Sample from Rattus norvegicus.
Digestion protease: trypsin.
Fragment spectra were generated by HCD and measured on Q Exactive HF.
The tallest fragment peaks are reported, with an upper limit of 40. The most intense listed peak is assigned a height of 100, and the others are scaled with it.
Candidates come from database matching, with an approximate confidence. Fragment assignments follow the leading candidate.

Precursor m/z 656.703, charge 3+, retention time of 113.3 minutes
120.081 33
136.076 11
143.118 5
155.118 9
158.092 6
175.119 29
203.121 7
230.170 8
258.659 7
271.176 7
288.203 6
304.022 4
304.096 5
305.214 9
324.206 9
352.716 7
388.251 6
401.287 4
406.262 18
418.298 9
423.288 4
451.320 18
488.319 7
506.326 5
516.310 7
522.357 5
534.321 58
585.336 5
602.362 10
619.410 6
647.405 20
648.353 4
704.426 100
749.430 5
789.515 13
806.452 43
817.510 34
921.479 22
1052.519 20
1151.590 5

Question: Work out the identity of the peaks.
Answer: {"y1 +R": 175.12, "y2 +L": 288.20, "y3 +L": 401.29, "y4 +S": 488.32, "y5 +N": 602.36, "y6 +F": 749.43, "y7 +G": 806.45, "y8 +D": 921.48, "y9 +M": 1052.52, "y10 +V": 1151.59, "b1 +(tmtpro)-T": 406.26, "b2 +Q": 534.32, "b3 +L": 647.41, "b4 +G": 704.43, "b5 +L": 817.51, "y1-NH3": 158.09, "y2-NH3": 271.18, "y5-NH3": 585.34, "b2-H2O": 516.31, "a2": 506.33, "a3": 619.41, "a5": 789.52, "int MDG": 304.10, "Imm-F": 120.08, "intact tag": 305.21}

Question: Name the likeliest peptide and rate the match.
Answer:
1. (tmtpro)-TQLGLVMDGFNSLLR | almost certain, 99%